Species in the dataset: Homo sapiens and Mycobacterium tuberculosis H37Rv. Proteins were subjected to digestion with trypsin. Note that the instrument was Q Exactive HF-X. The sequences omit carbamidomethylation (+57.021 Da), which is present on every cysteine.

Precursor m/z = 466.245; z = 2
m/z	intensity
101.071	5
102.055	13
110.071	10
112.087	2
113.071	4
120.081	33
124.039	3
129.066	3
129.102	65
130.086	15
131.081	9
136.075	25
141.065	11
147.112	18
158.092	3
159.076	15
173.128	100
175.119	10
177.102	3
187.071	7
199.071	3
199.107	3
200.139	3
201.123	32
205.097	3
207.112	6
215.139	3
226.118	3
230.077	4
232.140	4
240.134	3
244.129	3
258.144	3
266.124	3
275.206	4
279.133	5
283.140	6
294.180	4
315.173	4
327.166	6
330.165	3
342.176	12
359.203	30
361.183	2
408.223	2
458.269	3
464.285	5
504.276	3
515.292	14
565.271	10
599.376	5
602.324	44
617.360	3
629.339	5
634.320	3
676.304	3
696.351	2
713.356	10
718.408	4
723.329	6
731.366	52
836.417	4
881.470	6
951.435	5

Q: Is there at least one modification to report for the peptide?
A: No.

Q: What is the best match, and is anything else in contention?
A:
#1 SLESGVPSR | near certain

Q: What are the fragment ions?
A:
102.055 → imm E
112.087 → imm R-NH3
158.092 → y1-NH3
173.128 → a2
175.119 → y1
201.123 → b2
226.118 → int(SGV-H2O)
244.129 → int(SGV)
330.165 → b3
342.176 → y3-NH3
359.203 → y3
458.269 → y4
515.292 → y5
602.324 → y6
713.356 → y7-H2O
731.366 → y7

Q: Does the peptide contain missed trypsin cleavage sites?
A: None present.

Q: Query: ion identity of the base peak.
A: m/z 173.128 is a2: the first 2 residues (SL), charge 1+, minus CO.